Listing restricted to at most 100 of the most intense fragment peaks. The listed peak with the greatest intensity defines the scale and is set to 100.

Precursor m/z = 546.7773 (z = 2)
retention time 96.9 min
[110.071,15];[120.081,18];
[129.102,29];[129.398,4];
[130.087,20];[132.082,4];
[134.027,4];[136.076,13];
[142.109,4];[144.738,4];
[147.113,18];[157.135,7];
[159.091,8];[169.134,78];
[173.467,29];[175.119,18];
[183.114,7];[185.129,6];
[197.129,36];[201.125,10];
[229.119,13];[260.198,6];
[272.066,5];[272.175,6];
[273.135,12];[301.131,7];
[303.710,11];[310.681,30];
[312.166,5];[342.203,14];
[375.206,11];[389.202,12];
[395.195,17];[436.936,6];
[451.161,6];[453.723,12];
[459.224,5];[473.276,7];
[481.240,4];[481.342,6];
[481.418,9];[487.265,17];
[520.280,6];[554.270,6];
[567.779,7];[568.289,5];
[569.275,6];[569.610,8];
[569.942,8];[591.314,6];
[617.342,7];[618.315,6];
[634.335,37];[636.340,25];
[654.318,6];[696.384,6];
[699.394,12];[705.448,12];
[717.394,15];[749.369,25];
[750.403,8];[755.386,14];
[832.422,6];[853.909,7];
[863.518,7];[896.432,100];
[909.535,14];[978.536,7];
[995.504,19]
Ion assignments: 175.119: y1, 272.175: y2, 487.265: y5, 634.335: y6, 749.369: y7, 896.432: y8, 995.504: y9, 197.129: b2, 459.224: b4, 312.166: y3-NH3, 169.134: a2, 120.081: imm(F)
Putative peptide: PVFDFGTGPR
Reliability: very high, 99%
Explained intensity: 39%
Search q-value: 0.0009
Taxon: Homo sapiens

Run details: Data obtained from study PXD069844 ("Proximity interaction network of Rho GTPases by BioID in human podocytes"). Taxonomy: Homo sapiens. Recorded for this sample: material: immortalized podocytes, streptavidin pulldown; treatment: BioID bait Rac1; genotype: wild type. The proteins were cleaved with trypsin. Spectra were acquired on Orbitrap Fusion.